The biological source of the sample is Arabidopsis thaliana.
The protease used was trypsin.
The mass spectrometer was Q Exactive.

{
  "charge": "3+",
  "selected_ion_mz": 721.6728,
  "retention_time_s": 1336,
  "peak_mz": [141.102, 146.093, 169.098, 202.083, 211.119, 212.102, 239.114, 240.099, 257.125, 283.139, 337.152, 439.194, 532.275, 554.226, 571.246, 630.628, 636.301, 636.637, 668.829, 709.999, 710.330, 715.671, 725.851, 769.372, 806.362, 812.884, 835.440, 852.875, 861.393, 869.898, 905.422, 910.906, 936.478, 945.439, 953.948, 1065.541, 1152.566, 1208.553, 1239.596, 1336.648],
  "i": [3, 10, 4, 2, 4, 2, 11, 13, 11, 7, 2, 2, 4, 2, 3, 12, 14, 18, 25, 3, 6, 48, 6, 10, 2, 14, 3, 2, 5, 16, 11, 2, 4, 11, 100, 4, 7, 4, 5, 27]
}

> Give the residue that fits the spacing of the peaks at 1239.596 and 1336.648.
Delta = 97.052; match: proline (P) (residue mass 97.053).

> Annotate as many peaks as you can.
[(532.275, "y6+"), (835.440, "y8+"), (1065.541, "y10+"), (1152.566, "y11+"), (1239.596, "y12+"), (1336.648, "y13+"), (668.829, "y13++"), (725.851, "y14++"), (769.372, "y15++"), (812.884, "y16++"), (869.898, "y17++"), (905.422, "y18++"), (953.948, "y19++"), (636.301, "y19+++"), (257.125, "b2+"), (861.393, "y17-NH3++"), (945.439, "y19-NH3++"), (239.114, "b2-H2O+"), (240.099, "b2-NH3+"), (337.152, "b3-NH3+"), (715.671, "precursor-H2O+++"), (141.102, "PA-CO internal"), (169.098, "PA internal"), (202.083, "NS internal"), (212.102, "NP internal"), (283.139, "PAN internal"), (571.246, "PANSSN internal"), (636.637, "y19+++ isotope")]

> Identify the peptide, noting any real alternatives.
QQPANSSNPSSETFRPSGSGK
Assignment confidence: 99%
Next best: n/a